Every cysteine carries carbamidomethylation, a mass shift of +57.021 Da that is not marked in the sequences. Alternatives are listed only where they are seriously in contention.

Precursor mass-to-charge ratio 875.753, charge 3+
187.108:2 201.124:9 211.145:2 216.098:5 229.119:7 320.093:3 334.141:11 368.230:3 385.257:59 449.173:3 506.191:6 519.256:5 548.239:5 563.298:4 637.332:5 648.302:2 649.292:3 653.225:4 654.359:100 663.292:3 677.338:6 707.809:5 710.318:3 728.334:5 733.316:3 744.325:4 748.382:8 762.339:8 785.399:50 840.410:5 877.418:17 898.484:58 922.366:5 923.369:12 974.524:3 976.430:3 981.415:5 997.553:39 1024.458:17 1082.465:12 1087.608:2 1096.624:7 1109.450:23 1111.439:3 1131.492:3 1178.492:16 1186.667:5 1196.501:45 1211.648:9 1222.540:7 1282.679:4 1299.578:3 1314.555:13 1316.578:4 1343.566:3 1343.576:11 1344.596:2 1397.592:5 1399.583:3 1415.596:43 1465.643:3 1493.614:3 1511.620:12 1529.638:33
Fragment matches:
211.145	internal PL
216.098	b2+
320.093	internal M[Oxidation]GD
334.141	internal DFA
368.230	y3-NH3+
385.257	y3+
563.298	b5+
637.332	y6-NH3+
654.359	y6+
677.338	b6+
707.809	b13++
748.382	b7+
785.399	y7+
877.418	b8+
898.484	y8+
997.553	y9+
1024.458	b9+
1096.624	y10+
1178.492	b11-H2O+
1196.501	b11+
1211.648	y11+
1282.679	y12+
1343.566	b12+
1397.592	b13-NH3+
1465.643	b14-CH4SO+
1511.620	b14-H2O+
1529.638	b14+
Peptide: [Carbamyl]-ATPHINAEM[Oxidation]GDFADVVLMPGDPLR
Conf.: favoured, 75%
Other contenders: other [outside chance, 25%]
Neutral mass: 2624.237 Da

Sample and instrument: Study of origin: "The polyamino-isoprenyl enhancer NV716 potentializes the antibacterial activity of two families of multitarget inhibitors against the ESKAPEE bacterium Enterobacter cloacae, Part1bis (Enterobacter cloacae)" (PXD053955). Sample species: Enterobacter cloacae. The sample: strain: ATCC 23355; material: cell lysate; extract: streptavidin enrichment of click-labelled proteins. The digesting enzyme was trypsin. Acquisition instrument: Q Exactive Plus. Charge deconvolution was applied to those fragments whose charge was readable.